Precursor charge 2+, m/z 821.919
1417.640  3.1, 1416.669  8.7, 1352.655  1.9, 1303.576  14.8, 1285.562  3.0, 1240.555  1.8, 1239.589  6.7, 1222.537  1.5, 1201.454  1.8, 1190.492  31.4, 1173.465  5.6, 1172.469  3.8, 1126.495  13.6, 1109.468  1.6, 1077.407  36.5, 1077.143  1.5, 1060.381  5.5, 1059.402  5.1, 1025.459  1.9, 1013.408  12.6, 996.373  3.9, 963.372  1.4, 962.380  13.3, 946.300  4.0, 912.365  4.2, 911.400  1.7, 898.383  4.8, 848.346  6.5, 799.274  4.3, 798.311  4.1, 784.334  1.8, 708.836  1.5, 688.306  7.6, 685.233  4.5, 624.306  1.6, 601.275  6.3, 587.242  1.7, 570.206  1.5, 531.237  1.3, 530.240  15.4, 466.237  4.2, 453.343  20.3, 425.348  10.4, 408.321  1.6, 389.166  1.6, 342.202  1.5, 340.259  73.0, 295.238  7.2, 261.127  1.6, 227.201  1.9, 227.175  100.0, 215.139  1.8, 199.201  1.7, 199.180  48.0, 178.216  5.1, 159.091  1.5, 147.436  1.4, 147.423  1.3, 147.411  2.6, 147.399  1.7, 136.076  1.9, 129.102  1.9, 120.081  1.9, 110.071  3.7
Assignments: 530.240 is y4 | 601.275 is y5 +A | 688.306 is y6 +S | 962.380 is y8 +NC(cam) | 1077.407 is y9 +D | 1190.492 is y10 +I | 1303.576 is y11 +L | 1416.669 is y12 +L | 708.836 is y12++ | 227.175 is b2 +IL | 340.259 is b3 +L | 453.343 is b4 +L | 215.139 is y2-CH4SO | 261.127 is y2-H2O | 466.237 is y4-CH4SO | 624.306 is y6-CH4SO | 784.334 is y7-CH4SO | 898.383 is y8-CH4SO | 1013.408 is y9-CH4SO | 1059.402 is y9-H2O | 1060.381 is y9-NH3 | 1126.495 is y10-CH4SO | 1173.465 is y10-NH3 | 587.242 is y10-NH3++ | 1239.589 is y11-CH4SO | 1285.562 is y11-H2O | 1352.655 is y12-CH4SO | 199.180 is a2 | 425.348 is a4 | 342.202 is int LID | 110.071 is imm. H | 531.237 is y4 isotope | 963.372 is y8 isotope
Rank 1: ILLLIDNC(cam)SAHNM(ox)L - secure
Modified residues: carbamidomethylation on C8 and oxidation on M13; Elemental formula: C70H119N19O22S2; Calculated mass: 1641.8218 Da; Intensity explained: 85%; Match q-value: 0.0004; Measured neutral mass: 1641.823 Da; Specificity: one end was not made by the enzyme; Order not shown by the fragments: N7-C8, H11-L14

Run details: Sample details: run type: standard; material: synthetic tryptic peptide pool. For these measurements the instrument was Orbitrap Fusion ETD and fragmentation was done by HCD. No biological sample was used; the peptides were synthesised.